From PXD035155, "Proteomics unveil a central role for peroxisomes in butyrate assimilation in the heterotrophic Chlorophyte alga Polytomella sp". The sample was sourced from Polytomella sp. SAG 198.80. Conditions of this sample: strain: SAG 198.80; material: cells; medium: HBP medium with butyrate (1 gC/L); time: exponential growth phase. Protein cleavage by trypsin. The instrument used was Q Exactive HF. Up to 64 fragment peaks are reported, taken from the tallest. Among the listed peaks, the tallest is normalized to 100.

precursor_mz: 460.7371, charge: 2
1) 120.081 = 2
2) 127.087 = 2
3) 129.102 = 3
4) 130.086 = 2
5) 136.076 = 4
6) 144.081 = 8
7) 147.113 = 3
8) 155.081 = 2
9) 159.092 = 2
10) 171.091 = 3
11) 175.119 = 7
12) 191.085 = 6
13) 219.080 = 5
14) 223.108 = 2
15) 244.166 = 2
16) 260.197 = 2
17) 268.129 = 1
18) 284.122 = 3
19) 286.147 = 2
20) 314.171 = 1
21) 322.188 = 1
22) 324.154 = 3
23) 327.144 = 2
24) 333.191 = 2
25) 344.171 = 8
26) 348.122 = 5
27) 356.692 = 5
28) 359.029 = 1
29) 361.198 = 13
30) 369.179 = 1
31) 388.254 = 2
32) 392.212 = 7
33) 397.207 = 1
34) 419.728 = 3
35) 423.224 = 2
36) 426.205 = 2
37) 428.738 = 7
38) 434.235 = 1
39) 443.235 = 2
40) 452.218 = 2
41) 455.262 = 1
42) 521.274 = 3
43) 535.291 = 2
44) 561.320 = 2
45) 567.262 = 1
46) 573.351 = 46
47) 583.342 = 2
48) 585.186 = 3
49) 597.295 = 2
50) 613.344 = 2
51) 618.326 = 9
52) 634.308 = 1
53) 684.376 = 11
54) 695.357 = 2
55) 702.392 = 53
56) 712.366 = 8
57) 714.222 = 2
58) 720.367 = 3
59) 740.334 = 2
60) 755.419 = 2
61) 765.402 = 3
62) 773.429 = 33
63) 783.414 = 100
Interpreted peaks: 175.119 is y1+; 361.198 is y2+; 573.351 is y4+; 702.392 is y5+; 773.429 is y6+; 219.080 is b2+; 348.122 is b3+; 344.171 is y2-NH3+; 443.235 is y3-NH3+; 684.376 is y5-H2O+; 755.419 is y6-H2O+; 155.081 is b2-CH4SO+; 284.122 is b3-CH4SO+; 397.207 is b4-CH4SO+; 191.085 is a2+; 428.738 is p-CH4SO++; 314.171 is AEL internal; 159.092 is Imm-W
Best candidate: M[+15.9949]AELVWR
How sure: high, 99%
Modifications: oxidation on M1 | Calculated mass: 919.4586 Da | Mass error: +1.2 ppm | Explained intensity: 49% | Bonds covered: 5 of 6 | Precursor neutral mass: 919.460 Da | Order not fixed by the main ion series: L4-V5